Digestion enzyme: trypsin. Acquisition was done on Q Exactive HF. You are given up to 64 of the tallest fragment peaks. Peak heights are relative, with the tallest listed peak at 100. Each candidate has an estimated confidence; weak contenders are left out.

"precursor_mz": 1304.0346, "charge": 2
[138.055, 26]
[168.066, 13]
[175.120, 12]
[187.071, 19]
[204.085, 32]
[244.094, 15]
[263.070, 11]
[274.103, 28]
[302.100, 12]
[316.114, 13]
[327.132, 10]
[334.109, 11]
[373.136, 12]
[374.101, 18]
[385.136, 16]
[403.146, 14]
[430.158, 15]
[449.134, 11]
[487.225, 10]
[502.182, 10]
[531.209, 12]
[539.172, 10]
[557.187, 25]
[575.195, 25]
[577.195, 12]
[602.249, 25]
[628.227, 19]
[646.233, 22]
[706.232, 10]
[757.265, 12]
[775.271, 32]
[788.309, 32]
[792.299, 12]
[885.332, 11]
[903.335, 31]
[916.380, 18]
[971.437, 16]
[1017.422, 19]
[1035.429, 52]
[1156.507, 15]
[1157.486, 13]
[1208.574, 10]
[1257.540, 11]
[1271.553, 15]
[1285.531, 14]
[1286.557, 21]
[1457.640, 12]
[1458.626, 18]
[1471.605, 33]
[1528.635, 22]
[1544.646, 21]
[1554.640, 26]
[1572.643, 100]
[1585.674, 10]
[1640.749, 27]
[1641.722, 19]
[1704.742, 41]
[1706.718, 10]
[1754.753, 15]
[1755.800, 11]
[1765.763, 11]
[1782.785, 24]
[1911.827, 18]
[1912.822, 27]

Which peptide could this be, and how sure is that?
SGEEGDAEQPREGETPLEM[Oxidation]DADGAT - 99%

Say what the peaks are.
187.071 -> internal GE, 244.094 -> internal GDA, 263.070 -> internal M[Oxidation]D, 274.103 -> b_3, 302.100 -> internal EGD, 316.114 -> internal GEE, 334.109 -> internal M[Oxidation]DA, 373.136 -> internal GEEG, 385.136 -> b_4-H2O, 403.146 -> b_4, 449.134 -> internal M[Oxidation]DAD, 487.225 -> internal PLEM[Oxidation], 531.209 -> y_6-H2O, 557.187 -> b_6-H2O, 575.195 -> b_6, 602.249 -> internal PLEM[Oxidation]D, 628.227 -> b_7-H2O, 646.233 -> b_7, 757.265 -> b_8-H2O, 775.271 -> b_8, 885.332 -> b_9-H2O, 903.335 -> b_9, 971.437 -> y_10-CH4SO, 1017.422 -> y_10-H2O, 1035.429 -> y_10, 1257.540 -> a_12, 1285.531 -> b_12, 1471.605 -> b_14, 1544.646 -> a_15, 1554.640 -> b_15-H2O, 1572.643 -> b_15, 1640.749 -> y_16-CH4SO, 1704.742 -> y_16, 1765.763 -> b_17-NH3, 1782.785 -> b_17, 1911.827 -> b_18, 1912.822 -> b_18 13C

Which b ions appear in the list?
b3, b4, b6, b7, b8, b9, b12, b14, b15, b17 and b18.

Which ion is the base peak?
At m/z 1572.643: b_15, corresponding to the first 15 residues (SGEEGDAEQPREGET), charge 1+.

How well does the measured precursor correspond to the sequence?
Calculation gives m/z 1304.0354, hence an error of -0.6 ppm.

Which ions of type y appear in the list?
y10 and y16.